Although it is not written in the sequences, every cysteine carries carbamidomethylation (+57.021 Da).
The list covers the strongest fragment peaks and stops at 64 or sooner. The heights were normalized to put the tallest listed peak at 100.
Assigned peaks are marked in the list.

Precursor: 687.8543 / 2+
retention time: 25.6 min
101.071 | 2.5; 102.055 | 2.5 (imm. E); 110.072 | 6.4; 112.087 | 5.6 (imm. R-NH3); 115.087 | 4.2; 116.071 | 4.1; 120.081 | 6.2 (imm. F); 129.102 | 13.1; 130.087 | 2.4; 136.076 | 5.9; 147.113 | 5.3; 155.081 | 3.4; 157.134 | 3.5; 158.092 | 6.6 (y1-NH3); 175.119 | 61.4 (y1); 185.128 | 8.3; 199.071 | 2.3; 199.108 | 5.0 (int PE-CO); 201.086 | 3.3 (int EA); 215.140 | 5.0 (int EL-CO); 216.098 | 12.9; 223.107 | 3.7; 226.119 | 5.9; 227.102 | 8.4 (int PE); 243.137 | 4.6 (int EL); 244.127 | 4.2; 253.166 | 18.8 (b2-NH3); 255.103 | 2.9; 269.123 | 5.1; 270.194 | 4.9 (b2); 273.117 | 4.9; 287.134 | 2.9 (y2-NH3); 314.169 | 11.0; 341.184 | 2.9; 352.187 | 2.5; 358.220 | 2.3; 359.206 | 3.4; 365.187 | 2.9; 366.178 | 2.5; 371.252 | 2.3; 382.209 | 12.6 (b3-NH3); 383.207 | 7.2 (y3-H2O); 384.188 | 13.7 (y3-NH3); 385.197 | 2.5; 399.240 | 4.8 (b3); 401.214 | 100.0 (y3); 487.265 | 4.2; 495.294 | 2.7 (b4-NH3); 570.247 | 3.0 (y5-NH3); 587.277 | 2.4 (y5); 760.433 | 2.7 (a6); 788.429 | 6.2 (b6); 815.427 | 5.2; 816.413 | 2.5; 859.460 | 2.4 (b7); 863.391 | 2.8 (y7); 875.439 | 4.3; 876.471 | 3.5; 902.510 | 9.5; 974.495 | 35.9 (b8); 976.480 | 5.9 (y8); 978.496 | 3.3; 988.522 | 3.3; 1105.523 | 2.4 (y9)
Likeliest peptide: LRELFEADPER, almost certain, 99%
Formula: C60H95N17O20
Theoretical neutral mass: 1373.6939 Da
Mass error: +0.1 ppm
Intensity explained: 67%
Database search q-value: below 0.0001
Observed mass: 1373.694 Da

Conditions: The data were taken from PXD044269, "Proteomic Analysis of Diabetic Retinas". Sample source (organism): Mus musculus. Recorded for this sample: strain: C57BL/6J; material: retina; extract: global proteome (no glycan enrichment). Cleaved with trypsin. These are HCD spectra acquired on LTQ Orbitrap Velos.